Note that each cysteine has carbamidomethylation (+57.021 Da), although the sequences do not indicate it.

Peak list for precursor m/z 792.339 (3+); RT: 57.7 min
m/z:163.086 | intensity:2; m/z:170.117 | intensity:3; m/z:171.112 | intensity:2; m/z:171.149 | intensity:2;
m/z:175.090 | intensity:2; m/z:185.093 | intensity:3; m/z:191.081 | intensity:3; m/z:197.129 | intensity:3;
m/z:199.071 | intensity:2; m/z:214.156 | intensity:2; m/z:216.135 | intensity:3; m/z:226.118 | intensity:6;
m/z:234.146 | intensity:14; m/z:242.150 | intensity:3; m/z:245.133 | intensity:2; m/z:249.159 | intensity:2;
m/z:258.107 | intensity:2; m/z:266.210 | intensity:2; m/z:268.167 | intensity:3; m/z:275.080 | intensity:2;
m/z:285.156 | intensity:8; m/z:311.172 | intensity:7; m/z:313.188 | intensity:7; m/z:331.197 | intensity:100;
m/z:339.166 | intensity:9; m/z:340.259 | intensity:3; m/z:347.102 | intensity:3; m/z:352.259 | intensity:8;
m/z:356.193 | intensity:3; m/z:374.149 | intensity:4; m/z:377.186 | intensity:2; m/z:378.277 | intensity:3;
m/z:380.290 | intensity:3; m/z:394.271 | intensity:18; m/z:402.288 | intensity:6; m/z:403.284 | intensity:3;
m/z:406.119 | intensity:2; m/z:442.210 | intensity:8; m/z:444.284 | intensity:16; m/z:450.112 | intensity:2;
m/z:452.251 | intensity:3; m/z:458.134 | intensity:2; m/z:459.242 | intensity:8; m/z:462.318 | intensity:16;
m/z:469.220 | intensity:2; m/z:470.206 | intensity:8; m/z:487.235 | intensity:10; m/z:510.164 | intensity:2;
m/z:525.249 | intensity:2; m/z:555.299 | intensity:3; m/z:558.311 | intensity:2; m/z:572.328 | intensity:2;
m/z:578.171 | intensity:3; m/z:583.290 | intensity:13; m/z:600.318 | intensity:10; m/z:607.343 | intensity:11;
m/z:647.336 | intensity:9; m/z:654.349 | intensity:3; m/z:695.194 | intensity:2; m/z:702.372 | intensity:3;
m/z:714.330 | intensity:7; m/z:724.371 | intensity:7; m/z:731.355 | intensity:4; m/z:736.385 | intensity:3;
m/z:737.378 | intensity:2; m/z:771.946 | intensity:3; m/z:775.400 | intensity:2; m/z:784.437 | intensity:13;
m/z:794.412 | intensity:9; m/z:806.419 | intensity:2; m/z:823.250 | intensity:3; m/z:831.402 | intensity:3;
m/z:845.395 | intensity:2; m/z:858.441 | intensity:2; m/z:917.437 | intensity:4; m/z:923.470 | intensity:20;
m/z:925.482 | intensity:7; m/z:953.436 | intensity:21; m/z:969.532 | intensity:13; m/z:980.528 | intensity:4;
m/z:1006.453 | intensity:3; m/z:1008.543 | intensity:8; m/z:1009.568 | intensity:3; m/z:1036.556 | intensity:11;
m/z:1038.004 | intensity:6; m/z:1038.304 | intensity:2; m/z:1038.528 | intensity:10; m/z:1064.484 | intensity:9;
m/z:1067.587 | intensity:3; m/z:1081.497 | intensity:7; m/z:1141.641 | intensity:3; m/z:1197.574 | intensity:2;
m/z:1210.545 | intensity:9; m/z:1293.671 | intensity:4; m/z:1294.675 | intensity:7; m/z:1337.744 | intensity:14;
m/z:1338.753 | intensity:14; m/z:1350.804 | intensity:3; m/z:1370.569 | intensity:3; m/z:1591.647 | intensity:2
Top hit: MANGLIMNCCEQCGEYLPSK, probability 99%
Calculated mass: 2373.9884 Da | Matched intensity: 48% | Protein: Zinc finger MYM-type protein 2 (ZMYM2, Q9UBW7) | Location: 458-477 | Taxon: Homo sapiens | Neutral mass: 2373.995 Da | Order not shown by the fragments: M1-G4, C13-G14, S19-K20
Peak labels: 171.112 (int GL), 175.090 (a2), 185.093 (int PS), 216.135 (y2-18), 234.146 (y2), 245.133 (int IM), 258.107 (int EQ), 275.080 (int NC), 285.156 (int NGL), 313.188 (y3-18), 331.197 (y3), 347.102 (int CGE), 356.193 (int ANGL), 374.149 (b4), 406.119 (int MNC), 444.284 (y4), 450.112 (int CCE), 459.242 (a5), 469.220 (b5-18), 470.206 (b5-17), 487.235 (b5), 510.164 (int CGEY), 578.171 (int CCEQ), 583.290 (b6-17), 600.318 (b6), 607.343 (y5), 714.330 (b7-17), 731.355 (b7), 736.385 (y6), 775.400 (y7-18), 845.395 (b8), 953.436 (y8), 1064.484 (y9-17), 1081.497 (y9), 1210.545 (y10), 1370.569 (y11)

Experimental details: The sample was taken from Homo sapiens. The sample: strain: U2OS; treatment: hydroxyurea; time: 24 h; extract: His10-SUMO-2 conjugate purification (denaturing). The proteins were cleaved with trypsin. Note that fragmentation was by HCD.